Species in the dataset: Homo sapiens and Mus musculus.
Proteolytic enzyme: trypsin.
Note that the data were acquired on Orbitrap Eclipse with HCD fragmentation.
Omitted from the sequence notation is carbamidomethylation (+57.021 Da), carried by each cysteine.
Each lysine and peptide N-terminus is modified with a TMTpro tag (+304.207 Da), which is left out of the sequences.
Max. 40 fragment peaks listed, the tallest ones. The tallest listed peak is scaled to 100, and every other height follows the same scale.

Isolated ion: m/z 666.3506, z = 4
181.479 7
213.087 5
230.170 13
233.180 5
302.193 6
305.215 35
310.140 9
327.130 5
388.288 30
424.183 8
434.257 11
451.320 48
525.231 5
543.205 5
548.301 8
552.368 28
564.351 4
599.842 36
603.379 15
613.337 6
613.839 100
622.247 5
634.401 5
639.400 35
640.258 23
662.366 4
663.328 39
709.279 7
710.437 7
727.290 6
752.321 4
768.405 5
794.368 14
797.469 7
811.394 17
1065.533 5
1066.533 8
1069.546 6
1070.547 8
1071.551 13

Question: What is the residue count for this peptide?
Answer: Its length is 16 residues.

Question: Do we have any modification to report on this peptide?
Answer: Nope.

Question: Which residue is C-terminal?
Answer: The residue is lysine (K).

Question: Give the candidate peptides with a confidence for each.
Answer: ENDMKPPDNTDSASTK (99%)

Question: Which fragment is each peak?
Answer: 213.087 is internal-PD | 305.215 is cleaved tag | 310.140 is internal-PPD | 327.130 is internal-PDN | 424.183 is internal-PPDN | 434.257 is b1 | 451.320 is y1 | 525.231 is internal-PPDNT | 543.205 is internal-PDNTD | 548.301 is b2 | 552.368 is y2 | 564.351 is internal-MK | 613.839 is b5(2+) | 639.400 is y3 | 640.258 is internal-PPDNTD | 662.366 is b6(2+) | 663.328 is b3 | 710.437 is y4 | 768.405 is b8(2+) | 794.368 is b4 | 797.469 is y5

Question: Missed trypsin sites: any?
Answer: None.

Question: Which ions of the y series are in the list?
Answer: y1, y2, y3, y4 and y5.

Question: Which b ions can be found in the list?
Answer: b1, b2, b3, b4, b5, b6 and b8.